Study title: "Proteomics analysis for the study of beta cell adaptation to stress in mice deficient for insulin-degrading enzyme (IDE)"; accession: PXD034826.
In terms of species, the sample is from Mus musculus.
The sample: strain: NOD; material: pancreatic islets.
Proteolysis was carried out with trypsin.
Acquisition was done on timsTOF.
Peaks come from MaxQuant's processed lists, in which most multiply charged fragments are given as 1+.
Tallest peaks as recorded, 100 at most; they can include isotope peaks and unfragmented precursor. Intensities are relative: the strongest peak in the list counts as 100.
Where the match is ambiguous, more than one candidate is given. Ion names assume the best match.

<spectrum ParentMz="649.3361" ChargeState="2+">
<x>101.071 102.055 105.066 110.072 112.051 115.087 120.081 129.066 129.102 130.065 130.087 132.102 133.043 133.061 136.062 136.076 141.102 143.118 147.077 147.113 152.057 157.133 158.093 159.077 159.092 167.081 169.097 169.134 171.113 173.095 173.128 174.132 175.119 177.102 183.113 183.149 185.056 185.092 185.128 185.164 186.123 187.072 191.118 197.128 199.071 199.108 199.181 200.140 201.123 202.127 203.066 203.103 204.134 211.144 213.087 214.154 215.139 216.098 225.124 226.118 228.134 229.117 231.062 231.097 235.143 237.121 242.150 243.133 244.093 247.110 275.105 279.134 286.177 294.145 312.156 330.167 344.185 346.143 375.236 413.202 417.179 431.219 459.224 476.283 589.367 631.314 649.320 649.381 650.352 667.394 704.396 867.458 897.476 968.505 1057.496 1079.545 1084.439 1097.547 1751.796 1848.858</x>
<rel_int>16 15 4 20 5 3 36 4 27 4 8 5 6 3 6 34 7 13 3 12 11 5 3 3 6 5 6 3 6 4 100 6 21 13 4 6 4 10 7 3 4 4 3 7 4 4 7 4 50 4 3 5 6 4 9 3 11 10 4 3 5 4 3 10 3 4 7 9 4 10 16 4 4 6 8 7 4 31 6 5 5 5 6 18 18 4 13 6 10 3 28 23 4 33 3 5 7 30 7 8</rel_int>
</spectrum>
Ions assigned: 173.128 a2, 201.123 b2, 136.076 imm Y, 968.505 y8, 1097.547 y9, 704.396 y6, 867.458 y7, 175.119 y1, 589.367 y5, 476.283 y4, 102.055 imm E, 215.139 int(IT), 231.097 int(ET), 185.092 int(TT-H2O), 213.087 int(ET-H2O), 243.133 int(LE), 312.156 b3-H2O, 197.128 int(IT-H2O), 330.167 b3, 174.132 a2 iso1, 375.236 y3, 203.103 int(TT), 1079.545 y9-H2O, 413.202 b4-H2O, 431.219 b4, 202.127 b2 iso1, 229.117 int(DI), 225.124 int(LE-H2O), 183.113 b2-H2O, 344.185 y6-NH3++, 158.093 y1-NH3
Candidates: {"SLETYDITTVR": 0.99}
Calculated mass: 1296.6561 Da | Bond coverage: 8 of 10 | Organism: Mus musculus | Observed mass: 1296.658 Da | Order not fixed by the main ion series: S1-L2, T9-V10